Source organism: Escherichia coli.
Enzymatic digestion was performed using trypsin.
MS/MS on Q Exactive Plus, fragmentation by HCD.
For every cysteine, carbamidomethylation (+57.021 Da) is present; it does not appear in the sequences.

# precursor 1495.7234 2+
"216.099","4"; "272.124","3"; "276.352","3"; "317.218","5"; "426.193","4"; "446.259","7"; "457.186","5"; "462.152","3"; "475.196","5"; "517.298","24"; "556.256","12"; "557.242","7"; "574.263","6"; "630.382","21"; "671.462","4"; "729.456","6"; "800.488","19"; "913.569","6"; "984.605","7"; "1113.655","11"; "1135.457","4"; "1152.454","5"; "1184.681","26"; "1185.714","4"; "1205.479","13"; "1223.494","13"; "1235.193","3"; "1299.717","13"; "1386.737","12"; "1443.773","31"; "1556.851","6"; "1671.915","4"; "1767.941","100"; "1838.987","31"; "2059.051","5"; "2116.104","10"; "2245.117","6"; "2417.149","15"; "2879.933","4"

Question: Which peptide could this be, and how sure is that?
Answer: GMNTAVGDEGGYAPNLGSN[Deamidated]AEALAVIAEAVK
Estimated confidence: 0.99

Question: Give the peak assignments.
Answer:
* 216.099 = int. NT
* 272.124 = int. VGD
* 317.218 = y3
* 446.259 = y4
* 457.186 = b5-H2O
* 475.196 = b5
* 517.298 = y5
* 556.256 = b6-H2O
* 557.242 = b6-NH3
* 574.263 = b6
* 630.382 = y6
* 729.456 = y7
* 800.488 = y8
* 913.569 = y9
* 984.605 = y10
* 1113.655 = y11
* 1152.454 = b12
* 1184.681 = y12
* 1205.479 = b13-H2O
* 1223.494 = b13
* 1299.717 = y13
* 1386.737 = y14
* 1443.773 = y15
* 1556.851 = y16
* 1767.941 = y18
* 1838.987 = y19
* 2059.051 = y21
* 2116.104 = y22
* 2245.117 = y23
* 2417.149 = y25

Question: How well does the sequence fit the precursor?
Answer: m/z (calc) = 1495.7242; error = -0.5 ppm.

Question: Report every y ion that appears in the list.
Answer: y3, y4, y5, y6, y7, y8, y9, y10, y11, y12, y13, y14, y15, y16, y18, y19, y21, y22, y23 and y25.